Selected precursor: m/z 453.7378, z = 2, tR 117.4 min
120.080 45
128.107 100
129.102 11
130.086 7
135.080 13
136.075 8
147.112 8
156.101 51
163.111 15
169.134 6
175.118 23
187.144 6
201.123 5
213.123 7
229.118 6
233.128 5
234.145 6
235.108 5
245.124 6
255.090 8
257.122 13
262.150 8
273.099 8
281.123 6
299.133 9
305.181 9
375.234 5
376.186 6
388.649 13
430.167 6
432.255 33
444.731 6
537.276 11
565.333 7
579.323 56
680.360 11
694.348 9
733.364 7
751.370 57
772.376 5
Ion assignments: 175.118 -> y1 +R, 262.150 -> y2 +S, 375.234 -> y3 +L, 432.255 -> y4 +G, 579.323 -> y5 +F, 694.348 -> y6 +D, 751.370 -> y7 +G, 376.186 -> y7^2, 156.101 -> b1 +(ac)-L, 213.123 -> b2 +G, 245.124 -> y2-NH3, 733.364 -> y7-H2O, 128.107 -> a1, 444.731 -> precursor-H2O^2, 201.123 -> internal-LS, 120.080 -> imm F
Putative IDs:
1. (ac)-LGDFGLSR, probability 0.85
2. anything else, probability 0.15
Mods: acetylation on the N-terminus | Formula: C40H63N11O13 | Theoretical neutral mass: 905.4607 Da | Error: +0.4 ppm | Intensity explained: 68% | Bonds covered: 7 of 7

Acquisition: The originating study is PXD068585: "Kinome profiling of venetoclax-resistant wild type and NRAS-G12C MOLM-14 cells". The sample was obtained from Homo sapiens. Sample conditions: strain: MOLM-14; material: cells; genotype: NRAS G12C; extract: multiplexed kinase inhibitor bead enrichment. Proteolysis: trypsin. Which instrument and fragmentation? Q Exactive HF and HCD.